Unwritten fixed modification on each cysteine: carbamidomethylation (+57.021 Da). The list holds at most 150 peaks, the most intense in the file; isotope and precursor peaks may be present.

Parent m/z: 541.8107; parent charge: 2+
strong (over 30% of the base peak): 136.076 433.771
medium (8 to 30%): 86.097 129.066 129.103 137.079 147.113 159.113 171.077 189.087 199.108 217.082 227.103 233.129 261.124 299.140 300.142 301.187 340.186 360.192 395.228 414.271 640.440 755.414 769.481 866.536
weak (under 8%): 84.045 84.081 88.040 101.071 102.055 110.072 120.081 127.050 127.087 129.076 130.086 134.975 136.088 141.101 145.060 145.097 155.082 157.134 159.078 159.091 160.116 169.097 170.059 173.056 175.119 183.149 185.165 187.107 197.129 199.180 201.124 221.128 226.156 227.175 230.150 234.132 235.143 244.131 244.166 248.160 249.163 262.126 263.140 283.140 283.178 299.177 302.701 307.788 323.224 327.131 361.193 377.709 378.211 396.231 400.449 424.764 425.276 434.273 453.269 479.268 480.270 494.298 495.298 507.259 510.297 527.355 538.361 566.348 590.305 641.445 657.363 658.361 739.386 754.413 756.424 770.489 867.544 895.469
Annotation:
147.11: y1
244.17: y2
301.19: y3
414.27: y4
527.36: y5
640.44: y6
769.48: y7
866.54: y8
433.77: y8(2+)
217.08: b2
129.10: y1-H2O
130.09: y1-NH3
226.16: y2-H2O
283.18: y3-H2O
424.76: y8-H2O(2+)
189.09: a2
340.19: internal PEL
453.27: internal PELL
84.05: imm E-H2O
84.08: imm K-NH3
86.10: imm L/I
88.04: imm D
102.06: imm E
434.27: y8(2+) iso1
641.45: y6 iso1
770.49: y7 iso1
867.54: y8 iso1
Peptide matches:
1. TDPELLIGPK (prob. 99%)
Explained intensity: 36%; Organism: Caenorhabditis elegans; Observed mass: 1081.607 Da
Likely co-fragmented peptide: YYPYVFTK (2+, m/z 540.78): y2 248.16, y3 395.23, y4 494.30, y5 657.36, y6 754.41

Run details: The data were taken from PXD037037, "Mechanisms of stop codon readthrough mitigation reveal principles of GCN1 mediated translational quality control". Organisms in this study: Caenorhabditis elegans and Homo sapiens. The sample was digested using trypsin. Precursors were fragmented using HCD; instrument: Q Exactive HF.